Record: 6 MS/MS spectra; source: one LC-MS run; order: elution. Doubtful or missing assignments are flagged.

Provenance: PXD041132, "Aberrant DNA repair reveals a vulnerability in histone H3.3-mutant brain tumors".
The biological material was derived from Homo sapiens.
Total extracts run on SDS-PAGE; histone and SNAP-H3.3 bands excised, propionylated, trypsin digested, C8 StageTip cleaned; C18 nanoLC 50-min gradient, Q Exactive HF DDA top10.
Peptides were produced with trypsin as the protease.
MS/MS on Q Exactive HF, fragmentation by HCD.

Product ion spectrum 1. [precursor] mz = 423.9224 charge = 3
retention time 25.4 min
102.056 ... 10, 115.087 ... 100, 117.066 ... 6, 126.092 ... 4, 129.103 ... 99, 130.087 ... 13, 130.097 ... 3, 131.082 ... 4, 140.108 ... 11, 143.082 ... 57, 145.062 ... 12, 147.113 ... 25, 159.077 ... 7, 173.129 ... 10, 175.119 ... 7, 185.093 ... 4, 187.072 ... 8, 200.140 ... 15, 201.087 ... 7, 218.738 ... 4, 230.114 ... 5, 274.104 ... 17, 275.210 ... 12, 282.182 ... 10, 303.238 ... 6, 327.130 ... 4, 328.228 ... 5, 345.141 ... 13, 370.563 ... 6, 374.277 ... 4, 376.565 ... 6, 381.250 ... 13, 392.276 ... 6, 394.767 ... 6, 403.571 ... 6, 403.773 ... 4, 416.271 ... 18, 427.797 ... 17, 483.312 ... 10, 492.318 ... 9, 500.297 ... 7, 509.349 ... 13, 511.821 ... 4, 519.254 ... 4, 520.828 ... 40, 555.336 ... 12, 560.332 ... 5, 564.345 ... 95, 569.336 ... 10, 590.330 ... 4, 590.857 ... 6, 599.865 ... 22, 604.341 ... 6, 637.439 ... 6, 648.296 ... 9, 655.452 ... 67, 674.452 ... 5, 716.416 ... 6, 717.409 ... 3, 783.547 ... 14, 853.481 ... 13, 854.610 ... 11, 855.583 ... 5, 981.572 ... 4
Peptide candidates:
#1 AASGEAKPK[Propionyl]VKK (confidence 0.85)
Formula: C56H100N16O17 | Mass error: +0.1 ppm | Intensity explained: 80% | Order not fixed by the main ion series: P8-K9
Fragment matches: y1 at 147.11, y2 at 275.21, y3 at 374.28, y5 at 655.45, y5++ at 328.23, y6 at 783.55, y6++ at 392.28, y7++ at 427.80, y8++ at 492.32, y9++ at 520.83, y10++ at 564.35, y10+++ at 376.57, y11++ at 599.87, b2 at 143.08, b3 at 230.11, y1-H2O at 129.10, y1-NH3 at 130.09, y8-H2O++ at 483.31, y9-H2O++ at 511.82, y10-H2O++ at 555.34, y11-H2O++ at 590.86, a2 at 115.09, internal SG-CO at 117.07, internal AS-CO at 131.08, internal SG at 145.06, internal AS at 159.08, internal GE at 187.07, internal AK at 200.14, internal EA at 201.09, internal SGE at 274.10, internal PK[Propionyl] at 282.18, internal ASGE at 345.14, internal PK[Propionyl]V at 381.25, internal KPK[Propionyl]V at 509.35, imm. E at 102.06

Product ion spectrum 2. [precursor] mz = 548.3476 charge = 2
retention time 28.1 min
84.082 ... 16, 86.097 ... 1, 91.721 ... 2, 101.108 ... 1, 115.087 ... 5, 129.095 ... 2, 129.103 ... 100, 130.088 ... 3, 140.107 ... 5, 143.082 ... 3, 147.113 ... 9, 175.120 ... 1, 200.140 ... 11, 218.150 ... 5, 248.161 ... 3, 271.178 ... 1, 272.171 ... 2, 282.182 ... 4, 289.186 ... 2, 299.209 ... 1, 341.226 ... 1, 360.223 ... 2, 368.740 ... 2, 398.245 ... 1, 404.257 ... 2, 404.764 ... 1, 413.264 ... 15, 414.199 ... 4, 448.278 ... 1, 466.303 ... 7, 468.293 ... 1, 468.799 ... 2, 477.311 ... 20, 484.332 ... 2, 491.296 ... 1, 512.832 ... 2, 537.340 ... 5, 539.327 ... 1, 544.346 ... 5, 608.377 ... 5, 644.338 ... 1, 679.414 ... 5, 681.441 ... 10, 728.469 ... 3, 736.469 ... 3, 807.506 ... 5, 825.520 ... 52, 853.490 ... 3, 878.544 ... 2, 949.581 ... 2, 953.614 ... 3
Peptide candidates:
#1 AAKPK[Propionyl]K[Propionyl]AAAK (confidence 0.90)
Formula: C50H90N14O13 | Mass error: -0.5 ppm | Intensity explained: 87% | Order not fixed by the main ion series: none
Fragment matches: y1 at 147.11, y2 at 218.15, y3 at 289.19, y4 at 360.22, y5 at 544.35, y6 at 728.47, y7 at 825.52, y7++ at 413.26, y8 at 953.61, y8++ at 477.31, y9++ at 512.83, b2 at 143.08, b3 at 271.18, b6 at 736.47, b6++ at 368.74, b7 at 807.51, b7++ at 404.26, b8 at 878.54, b9 at 949.58, y1-H2O at 129.10, y1-NH3 at 130.09, y2-H2O at 200.14, y8-NH3++ at 468.80, a2 at 115.09, internal PK[Propionyl] at 282.18, internal PK[Propionyl]K[Propionyl] at 466.30, internal PK[Propionyl]K[Propionyl]A at 537.34, internal PK[Propionyl]K[Propionyl]AA at 608.38, internal PK[Propionyl]K[Propionyl]AAA at 679.41, imm. K-NH3 at 84.08, imm. K at 101.11

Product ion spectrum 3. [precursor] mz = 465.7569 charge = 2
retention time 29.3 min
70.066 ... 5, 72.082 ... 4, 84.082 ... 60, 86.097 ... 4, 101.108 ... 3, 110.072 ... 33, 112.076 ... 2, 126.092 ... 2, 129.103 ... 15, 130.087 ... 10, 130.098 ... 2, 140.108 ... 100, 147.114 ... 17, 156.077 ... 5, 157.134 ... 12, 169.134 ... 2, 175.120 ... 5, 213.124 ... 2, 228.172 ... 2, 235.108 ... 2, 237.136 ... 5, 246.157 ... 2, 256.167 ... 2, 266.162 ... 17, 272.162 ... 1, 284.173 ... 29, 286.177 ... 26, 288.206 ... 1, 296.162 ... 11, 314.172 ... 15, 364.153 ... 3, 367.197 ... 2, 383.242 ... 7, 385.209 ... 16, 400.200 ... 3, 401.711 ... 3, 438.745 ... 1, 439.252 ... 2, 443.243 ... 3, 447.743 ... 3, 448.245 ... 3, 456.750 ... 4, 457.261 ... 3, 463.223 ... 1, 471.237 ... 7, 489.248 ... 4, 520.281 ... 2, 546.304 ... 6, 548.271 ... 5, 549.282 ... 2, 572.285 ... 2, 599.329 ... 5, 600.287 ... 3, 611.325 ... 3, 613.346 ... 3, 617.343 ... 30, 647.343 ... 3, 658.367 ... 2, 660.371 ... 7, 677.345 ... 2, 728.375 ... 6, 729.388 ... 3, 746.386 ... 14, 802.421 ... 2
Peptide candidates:
#1 K[Propionyl]EAYVHK (confidence 0.80)
#2 [Propionyl]-KEAYVHK (confidence 0.10)
The doubt is over which residue is modified.
Fragment matches, assuming the first: y1 at 147.11, y2 at 284.17, y3 at 383.24, y4 at 546.30, y5 at 617.34, y6 at 746.39, b2 at 314.17, b3 at 385.21, b4 at 548.27, b5 at 647.34, y1-H2O at 129.10, y1-NH3 at 130.09, y2-H2O at 266.16, y6-H2O at 728.38, b2-H2O at 296.16, b3-H2O at 367.20, a1 at 157.13, a2 at 286.18, a4 at 520.28, precursor-H2O++ at 456.75, internal AY at 235.11, internal VH at 237.14, internal EAY at 364.15, internal YVH at 400.20, internal EAYV at 463.22, internal AYVH at 471.24, imm. V at 72.08, imm. K-NH3 at 84.08, imm. K at 101.11, imm. H at 110.07

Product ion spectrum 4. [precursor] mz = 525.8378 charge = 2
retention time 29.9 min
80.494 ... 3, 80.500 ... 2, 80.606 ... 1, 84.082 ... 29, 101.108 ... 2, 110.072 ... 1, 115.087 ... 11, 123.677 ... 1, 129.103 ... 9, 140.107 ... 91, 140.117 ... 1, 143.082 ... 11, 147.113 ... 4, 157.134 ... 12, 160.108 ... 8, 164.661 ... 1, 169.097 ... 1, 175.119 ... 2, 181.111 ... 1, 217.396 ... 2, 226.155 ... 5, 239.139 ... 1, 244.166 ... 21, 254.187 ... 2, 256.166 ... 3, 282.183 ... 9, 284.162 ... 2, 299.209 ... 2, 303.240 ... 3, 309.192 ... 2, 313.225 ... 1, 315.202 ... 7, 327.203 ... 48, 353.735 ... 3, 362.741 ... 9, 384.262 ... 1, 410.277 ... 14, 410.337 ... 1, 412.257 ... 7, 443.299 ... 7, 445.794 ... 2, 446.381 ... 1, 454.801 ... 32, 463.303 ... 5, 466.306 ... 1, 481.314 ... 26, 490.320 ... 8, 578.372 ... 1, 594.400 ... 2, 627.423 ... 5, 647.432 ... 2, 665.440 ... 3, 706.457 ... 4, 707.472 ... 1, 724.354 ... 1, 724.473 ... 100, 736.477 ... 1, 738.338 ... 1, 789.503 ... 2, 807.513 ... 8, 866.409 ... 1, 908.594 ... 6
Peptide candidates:
#1 AAK[Propionyl]PK[Propionyl]KAPK (confidence 0.85)
Formula: C49H87N13O12 | Mass error: +1.3 ppm | Intensity explained: 70% | Order not fixed by the main ion series: none
Fragment matches: y1 at 147.11, y2 at 244.17, y3 at 315.20, y4 at 443.30, y5 at 627.42, y6 at 724.47, y6++ at 362.74, y7 at 908.59, y7++ at 454.80, y8++ at 490.32, b2 at 143.08, b3 at 327.20, b6 at 736.48, b7 at 807.51, y1-H2O at 129.10, y2-H2O at 226.16, b3-H2O at 309.19, b7-H2O at 789.50, a2 at 115.09, a3 at 299.21, internal AP at 169.10, internal K[Propionyl]P-CO at 254.19, internal AK[Propionyl] at 256.17, internal K[Propionyl]P at 282.18, internal K[Propionyl]K at 313.23, internal K[Propionyl]KA at 384.26, internal PK[Propionyl]K at 410.28, internal K[Propionyl]PK[Propionyl] at 466.31, internal PK[Propionyl]KA at 481.31, internal PK[Propionyl]KAP at 578.37, internal K[Propionyl]PK[Propionyl]K at 594.40, imm. K-NH3 at 84.08, imm. K at 101.11

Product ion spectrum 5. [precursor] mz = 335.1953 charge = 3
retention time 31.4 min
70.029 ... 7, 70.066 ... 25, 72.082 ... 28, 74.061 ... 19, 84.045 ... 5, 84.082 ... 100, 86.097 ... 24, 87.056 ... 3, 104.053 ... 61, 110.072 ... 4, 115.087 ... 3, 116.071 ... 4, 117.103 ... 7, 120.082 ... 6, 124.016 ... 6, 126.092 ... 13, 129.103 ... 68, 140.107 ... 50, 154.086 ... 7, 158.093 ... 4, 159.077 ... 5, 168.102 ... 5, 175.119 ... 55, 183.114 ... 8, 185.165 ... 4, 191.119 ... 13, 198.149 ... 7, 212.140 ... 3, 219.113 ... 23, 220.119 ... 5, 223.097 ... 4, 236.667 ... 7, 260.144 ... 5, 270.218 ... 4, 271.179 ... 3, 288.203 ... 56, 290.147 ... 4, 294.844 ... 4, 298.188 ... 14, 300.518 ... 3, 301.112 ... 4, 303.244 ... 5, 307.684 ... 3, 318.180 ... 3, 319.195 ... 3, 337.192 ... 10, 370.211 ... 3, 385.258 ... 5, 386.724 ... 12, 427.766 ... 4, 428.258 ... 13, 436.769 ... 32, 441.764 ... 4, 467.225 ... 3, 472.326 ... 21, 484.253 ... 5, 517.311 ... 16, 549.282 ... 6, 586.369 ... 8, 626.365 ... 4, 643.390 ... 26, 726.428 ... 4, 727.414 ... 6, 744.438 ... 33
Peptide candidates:
#1 MKTGNK[Propionyl]IR (confidence 0.90)
Formula: C42H78N14O12S | Mass error: -0.4 ppm | Intensity explained: 54% | Order not fixed by the main ion series: none
Fragment matches: y1 at 175.12, y2 at 288.20, y3 at 472.33, y3++ at 236.67, y4 at 586.37, y5 at 643.39, y6 at 744.44, y7++ at 436.77, b2 at 260.14, y1-NH3 at 158.09, y2-NH3 at 271.18, y5-NH3 at 626.37, y6-H2O at 726.43, y6-NH3 at 727.41, y7-H2O++ at 427.77, y7-NH3++ at 428.26, internal TG at 159.08, imm. T at 74.06, imm. K-NH3 at 84.08, imm. L/I at 86.10, imm. N at 87.06, imm. M at 104.05

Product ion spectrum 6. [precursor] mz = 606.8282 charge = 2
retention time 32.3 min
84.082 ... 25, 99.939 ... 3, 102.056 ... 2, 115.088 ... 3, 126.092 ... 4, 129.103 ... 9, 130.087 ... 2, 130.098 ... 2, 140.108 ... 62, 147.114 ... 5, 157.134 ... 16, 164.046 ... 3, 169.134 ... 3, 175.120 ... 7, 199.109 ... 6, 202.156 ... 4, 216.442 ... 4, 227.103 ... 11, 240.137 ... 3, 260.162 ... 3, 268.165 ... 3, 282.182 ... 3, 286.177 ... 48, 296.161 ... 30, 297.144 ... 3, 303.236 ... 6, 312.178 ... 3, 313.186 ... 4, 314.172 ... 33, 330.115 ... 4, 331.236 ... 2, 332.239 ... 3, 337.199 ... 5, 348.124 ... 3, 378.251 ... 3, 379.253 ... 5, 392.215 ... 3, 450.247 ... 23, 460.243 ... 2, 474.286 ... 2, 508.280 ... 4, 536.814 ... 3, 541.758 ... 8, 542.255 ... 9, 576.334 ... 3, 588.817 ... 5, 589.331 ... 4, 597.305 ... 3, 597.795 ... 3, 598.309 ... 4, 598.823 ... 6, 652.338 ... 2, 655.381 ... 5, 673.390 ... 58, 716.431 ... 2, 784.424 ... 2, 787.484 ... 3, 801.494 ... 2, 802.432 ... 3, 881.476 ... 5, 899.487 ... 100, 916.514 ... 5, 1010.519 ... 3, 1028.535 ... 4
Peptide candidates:
#1 K[Propionyl]EPEPK[Propionyl]GSTK (confidence 0.90)
Formula: C53H89N13O19 | Mass error: +1.7 ppm | Intensity explained: 67% | Order not fixed by the main ion series: G7-T9
Fragment matches: y1 at 147.11, y4 at 392.22, y5 at 576.33, y6 at 673.39, y6++ at 337.20, y7 at 802.43, y8 at 899.49, y8++ at 450.25, y9 at 1028.54, b2 at 314.17, y1-H2O at 129.10, y1-NH3 at 130.09, y6-H2O at 655.38, y7-H2O at 784.42, y8-H2O at 881.48, y9-H2O at 1010.52, b2-H2O at 296.16, b2-NH3 at 297.14, a1 at 157.13, a2 at 286.18, internal EP-CO at 199.11, internal EP at 227.10, internal PK[Propionyl] at 282.18, internal PEPK[Propionyl] at 508.28, imm. K-NH3 at 84.08, imm. E at 102.06